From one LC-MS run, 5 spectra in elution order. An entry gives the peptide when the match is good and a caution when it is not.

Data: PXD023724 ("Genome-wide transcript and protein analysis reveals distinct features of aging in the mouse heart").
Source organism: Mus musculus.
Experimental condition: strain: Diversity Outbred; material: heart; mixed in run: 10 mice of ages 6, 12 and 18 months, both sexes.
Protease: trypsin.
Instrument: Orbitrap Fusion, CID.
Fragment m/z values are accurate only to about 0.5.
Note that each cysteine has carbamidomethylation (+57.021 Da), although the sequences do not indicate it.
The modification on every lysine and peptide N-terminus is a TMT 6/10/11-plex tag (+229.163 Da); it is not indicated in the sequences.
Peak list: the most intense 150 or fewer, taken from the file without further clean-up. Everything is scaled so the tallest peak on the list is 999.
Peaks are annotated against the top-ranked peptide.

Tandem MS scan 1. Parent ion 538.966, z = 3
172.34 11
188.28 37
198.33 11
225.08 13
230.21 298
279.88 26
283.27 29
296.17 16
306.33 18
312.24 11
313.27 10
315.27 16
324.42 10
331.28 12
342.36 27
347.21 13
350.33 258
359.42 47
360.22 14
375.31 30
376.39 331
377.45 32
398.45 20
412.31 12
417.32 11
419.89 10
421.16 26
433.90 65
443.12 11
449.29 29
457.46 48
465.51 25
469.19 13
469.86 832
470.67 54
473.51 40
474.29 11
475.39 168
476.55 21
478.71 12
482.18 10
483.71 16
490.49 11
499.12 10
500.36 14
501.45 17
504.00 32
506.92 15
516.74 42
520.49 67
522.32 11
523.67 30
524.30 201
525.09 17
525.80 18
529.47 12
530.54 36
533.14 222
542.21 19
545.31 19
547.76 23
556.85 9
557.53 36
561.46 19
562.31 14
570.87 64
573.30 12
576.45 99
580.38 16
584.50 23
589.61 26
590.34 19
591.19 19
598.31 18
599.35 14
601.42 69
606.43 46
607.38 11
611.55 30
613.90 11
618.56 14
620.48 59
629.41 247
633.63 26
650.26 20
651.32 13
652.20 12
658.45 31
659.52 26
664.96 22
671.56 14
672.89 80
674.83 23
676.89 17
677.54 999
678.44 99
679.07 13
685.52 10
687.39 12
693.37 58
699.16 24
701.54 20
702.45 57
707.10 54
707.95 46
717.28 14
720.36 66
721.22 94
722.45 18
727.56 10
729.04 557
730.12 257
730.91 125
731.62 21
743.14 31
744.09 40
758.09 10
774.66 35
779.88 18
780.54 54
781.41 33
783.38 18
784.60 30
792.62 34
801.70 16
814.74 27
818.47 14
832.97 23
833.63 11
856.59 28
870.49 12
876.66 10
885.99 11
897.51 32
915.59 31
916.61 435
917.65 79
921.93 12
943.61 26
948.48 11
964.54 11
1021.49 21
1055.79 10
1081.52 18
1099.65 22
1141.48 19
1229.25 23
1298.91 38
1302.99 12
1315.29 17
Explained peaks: -
Proposed peptides: unassigned
Observed mass: 1613.876 Da

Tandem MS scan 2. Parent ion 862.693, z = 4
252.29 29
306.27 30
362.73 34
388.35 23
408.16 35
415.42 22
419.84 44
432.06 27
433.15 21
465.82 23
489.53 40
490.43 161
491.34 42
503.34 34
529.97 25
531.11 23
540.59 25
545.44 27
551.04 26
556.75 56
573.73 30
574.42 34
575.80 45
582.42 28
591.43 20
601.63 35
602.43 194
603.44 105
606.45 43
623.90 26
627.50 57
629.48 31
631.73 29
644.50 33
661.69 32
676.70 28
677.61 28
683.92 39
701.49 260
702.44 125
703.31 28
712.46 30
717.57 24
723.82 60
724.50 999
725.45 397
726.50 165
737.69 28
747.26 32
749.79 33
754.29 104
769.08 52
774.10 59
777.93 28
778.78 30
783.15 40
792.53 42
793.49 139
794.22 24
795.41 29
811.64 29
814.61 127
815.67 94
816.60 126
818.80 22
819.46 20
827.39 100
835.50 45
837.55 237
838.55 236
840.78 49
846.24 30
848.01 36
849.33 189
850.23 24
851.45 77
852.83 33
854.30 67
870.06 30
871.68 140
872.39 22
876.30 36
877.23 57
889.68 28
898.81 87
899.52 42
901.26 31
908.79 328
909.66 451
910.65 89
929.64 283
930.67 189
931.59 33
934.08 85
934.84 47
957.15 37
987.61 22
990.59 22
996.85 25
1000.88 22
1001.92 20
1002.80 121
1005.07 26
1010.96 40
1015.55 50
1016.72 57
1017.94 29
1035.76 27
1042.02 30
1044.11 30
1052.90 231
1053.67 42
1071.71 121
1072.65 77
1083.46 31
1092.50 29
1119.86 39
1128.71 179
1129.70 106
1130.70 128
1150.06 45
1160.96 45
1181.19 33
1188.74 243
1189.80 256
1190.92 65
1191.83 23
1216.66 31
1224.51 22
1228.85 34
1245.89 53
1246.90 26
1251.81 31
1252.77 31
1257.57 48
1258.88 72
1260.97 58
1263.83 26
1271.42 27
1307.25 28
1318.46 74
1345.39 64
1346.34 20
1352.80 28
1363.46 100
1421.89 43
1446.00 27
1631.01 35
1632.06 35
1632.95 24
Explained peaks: -
Proposed peptides: no peptide assigned
Observed mass: 3446.743 Da

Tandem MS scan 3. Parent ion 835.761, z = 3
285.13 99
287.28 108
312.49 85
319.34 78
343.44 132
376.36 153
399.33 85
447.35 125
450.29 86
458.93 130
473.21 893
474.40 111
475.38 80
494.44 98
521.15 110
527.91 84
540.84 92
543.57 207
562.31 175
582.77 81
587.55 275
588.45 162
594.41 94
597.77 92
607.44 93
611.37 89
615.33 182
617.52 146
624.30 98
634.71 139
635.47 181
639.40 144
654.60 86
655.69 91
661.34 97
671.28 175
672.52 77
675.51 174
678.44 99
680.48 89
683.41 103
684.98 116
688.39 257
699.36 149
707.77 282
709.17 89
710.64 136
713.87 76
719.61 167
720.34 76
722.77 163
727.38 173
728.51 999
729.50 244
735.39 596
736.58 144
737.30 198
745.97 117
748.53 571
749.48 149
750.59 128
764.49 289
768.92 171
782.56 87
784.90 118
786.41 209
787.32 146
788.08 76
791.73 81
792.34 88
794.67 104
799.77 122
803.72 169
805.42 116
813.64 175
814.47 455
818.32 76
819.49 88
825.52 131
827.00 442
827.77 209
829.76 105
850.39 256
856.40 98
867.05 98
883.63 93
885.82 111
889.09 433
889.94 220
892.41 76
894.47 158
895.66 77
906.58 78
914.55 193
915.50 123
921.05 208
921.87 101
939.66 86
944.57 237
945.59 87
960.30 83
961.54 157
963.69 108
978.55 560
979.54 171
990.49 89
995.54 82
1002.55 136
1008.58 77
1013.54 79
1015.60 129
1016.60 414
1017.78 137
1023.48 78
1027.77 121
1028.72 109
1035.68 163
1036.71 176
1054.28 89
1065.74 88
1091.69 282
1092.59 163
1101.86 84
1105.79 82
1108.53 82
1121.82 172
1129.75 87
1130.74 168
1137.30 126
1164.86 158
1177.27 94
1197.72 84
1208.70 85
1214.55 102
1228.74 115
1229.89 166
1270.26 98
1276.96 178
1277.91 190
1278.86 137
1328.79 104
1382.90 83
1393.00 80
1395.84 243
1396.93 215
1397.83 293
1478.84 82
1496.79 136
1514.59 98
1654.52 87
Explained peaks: y4 = 607.44, y5 = 678.44, y6 = 735.39, y7 = 850.39, y8 = 978.55, y9 = 1091.69, y10 = 1228.74, y11(2+) = 688.39, b1 = 287.28, b2 = 450.29, b5 = 748.53, b7 = 944.57, b8 = 1015.60, b9 = 1129.75, b14(2+) = 885.82, y5-NH3 = 661.34, b11-H2O = 1395.84, y6 isotope = 736.58, b5 isotope = 749.48, b7 isotope = 945.59, y8 isotope = 979.54, y9 isotope = 1092.59, b11-H2O isotope = 1396.93
Proposed peptides:
1. GYALNPVANFHLQN[Deamidated]GAVM[Oxidation]WR at M+1 [low, 45%]
Observed mass: 2504.261 Da (M+1 peak)

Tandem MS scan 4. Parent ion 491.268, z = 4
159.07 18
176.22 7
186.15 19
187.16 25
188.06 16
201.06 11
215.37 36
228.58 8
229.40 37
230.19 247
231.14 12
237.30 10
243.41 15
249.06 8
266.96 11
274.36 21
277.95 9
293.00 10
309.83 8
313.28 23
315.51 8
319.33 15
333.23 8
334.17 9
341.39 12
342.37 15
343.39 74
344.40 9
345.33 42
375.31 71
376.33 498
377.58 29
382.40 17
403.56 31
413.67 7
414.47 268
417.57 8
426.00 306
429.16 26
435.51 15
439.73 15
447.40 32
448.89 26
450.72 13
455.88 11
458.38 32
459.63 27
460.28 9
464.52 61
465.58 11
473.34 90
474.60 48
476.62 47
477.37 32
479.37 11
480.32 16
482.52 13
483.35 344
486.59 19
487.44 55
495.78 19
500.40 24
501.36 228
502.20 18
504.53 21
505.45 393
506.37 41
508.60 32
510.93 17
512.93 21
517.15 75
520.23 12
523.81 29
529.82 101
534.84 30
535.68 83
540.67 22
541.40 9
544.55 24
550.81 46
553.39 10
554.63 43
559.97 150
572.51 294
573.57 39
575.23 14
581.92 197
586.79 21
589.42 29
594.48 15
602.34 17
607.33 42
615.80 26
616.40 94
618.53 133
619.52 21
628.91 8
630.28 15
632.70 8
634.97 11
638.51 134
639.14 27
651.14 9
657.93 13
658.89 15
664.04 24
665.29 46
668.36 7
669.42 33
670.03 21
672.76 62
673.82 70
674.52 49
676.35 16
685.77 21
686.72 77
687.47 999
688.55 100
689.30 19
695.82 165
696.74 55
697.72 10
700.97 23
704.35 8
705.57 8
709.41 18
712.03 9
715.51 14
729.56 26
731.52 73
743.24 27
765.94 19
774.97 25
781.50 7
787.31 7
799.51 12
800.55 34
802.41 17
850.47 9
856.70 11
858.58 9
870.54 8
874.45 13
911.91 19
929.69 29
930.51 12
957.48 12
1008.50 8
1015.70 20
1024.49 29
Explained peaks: -
Proposed peptides: no peptide assigned
Observed mass: 1961.043 Da

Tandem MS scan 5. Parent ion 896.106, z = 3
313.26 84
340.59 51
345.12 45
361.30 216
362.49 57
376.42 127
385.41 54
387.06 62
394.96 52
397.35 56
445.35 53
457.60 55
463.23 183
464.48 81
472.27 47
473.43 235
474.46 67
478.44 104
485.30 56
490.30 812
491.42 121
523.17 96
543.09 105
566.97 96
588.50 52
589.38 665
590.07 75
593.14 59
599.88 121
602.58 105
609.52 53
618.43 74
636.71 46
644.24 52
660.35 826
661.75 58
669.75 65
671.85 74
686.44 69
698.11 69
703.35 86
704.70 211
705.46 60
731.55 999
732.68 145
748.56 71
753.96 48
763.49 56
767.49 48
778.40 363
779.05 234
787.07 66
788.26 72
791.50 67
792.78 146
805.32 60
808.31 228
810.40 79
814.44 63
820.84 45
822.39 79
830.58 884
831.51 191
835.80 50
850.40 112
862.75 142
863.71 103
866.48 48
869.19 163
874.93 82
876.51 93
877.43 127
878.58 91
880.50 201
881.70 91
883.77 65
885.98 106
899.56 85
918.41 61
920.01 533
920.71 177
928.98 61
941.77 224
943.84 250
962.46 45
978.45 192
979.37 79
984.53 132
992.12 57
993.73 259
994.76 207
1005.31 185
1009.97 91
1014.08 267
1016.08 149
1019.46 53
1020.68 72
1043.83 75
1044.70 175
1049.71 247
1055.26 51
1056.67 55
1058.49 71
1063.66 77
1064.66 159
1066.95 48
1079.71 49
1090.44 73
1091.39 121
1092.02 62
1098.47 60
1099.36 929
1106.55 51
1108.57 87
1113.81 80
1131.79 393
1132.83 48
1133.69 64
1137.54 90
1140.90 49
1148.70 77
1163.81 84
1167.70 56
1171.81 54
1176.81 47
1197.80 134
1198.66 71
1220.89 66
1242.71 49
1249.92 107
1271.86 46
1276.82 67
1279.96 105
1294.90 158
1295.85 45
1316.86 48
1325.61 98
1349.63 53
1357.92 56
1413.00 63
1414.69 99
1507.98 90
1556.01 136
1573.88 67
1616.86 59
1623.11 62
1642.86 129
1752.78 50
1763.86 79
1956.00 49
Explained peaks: y3 = 361.30, y4 = 490.30, y5 = 589.38, y6 = 660.35, y7 = 731.55, y8 = 830.58, y9 = 943.84, y10 = 1044.70, y10(2+) = 523.17, y11 = 1131.79, y14 = 1507.98, b4 = 618.43, b6 = 880.50, b7 = 993.73, b8 = 1064.66, b10 = 1294.90, b12 = 1556.01, b12(2+) = 778.40, b13 = 1642.86, b16 = 1956.00, b16(2+) = 978.45, b17(2+) = 1014.08, b18(2+) = 1049.71, b19(2+) = 1099.36, b20(2+) = 1163.81, b5-H2O = 763.49, b15-H2O(2+) = 920.01, b17-H2O(2+) = 1005.31, y3 isotope = 362.49, y4 isotope = 491.42, y7 isotope = 732.68, y8 isotope = 831.51, b6 isotope = 881.70, b7 isotope = 994.76, y11 isotope = 1132.83, b10 isotope = 1295.85
Proposed peptides:
1. TASEM[Dioxidation]VLADDNFSTIVAAVEEGR [high, 85%]
Matched intensity: 52% | Observed mass: 2685.296 Da